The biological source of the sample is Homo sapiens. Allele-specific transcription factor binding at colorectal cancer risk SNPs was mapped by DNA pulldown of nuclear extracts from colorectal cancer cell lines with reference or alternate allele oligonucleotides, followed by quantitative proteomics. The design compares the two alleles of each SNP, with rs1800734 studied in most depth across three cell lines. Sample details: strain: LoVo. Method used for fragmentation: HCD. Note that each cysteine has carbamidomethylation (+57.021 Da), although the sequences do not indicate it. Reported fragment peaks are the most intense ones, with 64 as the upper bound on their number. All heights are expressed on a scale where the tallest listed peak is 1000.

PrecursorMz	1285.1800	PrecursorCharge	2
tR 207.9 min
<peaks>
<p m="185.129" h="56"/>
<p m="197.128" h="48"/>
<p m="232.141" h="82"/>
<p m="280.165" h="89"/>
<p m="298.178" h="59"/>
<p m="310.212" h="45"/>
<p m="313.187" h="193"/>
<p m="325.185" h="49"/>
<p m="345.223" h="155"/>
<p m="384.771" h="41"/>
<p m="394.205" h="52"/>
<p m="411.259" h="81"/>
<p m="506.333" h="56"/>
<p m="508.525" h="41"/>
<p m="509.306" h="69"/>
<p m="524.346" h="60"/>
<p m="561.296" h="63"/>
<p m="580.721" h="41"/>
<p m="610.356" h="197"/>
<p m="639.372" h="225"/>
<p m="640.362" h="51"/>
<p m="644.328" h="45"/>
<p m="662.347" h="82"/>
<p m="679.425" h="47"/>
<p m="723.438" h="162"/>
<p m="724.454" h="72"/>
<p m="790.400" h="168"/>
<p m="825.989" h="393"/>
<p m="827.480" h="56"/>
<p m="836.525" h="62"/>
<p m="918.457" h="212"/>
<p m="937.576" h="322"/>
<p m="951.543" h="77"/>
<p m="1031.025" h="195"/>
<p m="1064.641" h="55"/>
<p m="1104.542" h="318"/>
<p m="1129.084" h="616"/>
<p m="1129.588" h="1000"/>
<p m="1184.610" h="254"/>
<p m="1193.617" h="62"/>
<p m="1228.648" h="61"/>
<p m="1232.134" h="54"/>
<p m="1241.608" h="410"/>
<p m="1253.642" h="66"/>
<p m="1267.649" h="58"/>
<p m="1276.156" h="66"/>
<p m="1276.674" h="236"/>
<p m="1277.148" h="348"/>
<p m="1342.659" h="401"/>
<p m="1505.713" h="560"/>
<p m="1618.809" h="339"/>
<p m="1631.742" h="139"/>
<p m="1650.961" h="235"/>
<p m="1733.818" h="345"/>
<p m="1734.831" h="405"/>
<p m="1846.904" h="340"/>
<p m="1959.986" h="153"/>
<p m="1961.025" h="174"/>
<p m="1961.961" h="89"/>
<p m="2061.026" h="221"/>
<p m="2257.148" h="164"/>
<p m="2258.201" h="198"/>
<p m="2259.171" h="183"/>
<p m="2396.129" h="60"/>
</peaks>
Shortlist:
  LAQPVTLLDIYTHWQQTSELGR: 99%
Mods: none; Elemental formula: C116H181N31O35; Monoisotopic mass: 2568.3336 Da; Mass error: +4.6 ppm; Protein match: Treacle protein (TCOF1, Q13428); Protein positions: 40-61; Organism: Homo sapiens; Neutral mass: 2568.345 Da; Order not shown by the fragments: P4-V5, S18-E19, G21-R22
What each peak is: 185.129 b(2); 197.128 internal PV; 232.141 y(2); 280.165 internal PVT-H2O; 298.178 internal PVT; 313.187 b(3); 325.185 internal QPV; 345.223 y(3); 411.259 internal PVTL; 509.306 b(5); 524.346 internal PVTLL; 561.296 y(5); 610.356 b(6); 639.372 internal PVTLLD; 644.328 y(6)-H2O; 662.347 y(6); 723.438 b(7); 790.400 y(7); 836.525 b(8); 918.457 y(8); 951.543 b(9); 1031.025 y(17)^2+; 1064.641 b(10); 1104.542 y(9); 1129.084 y(19)^2+; 1129.588 y(19)^2+ iso1; 1184.610 y(20)-NH3^2+; 1228.648 y(21)^2+; 1241.608 y(10); 1276.156 prec-H2O^2+; 1276.674 prec-NH3^2+; 1342.659 y(11); 1505.713 y(12); 1618.809 y(13); 1733.818 y(14); 1734.831 y(14) iso1; 1846.904 y(15); 1959.986 y(16); 2061.026 y(17); 2257.148 y(19)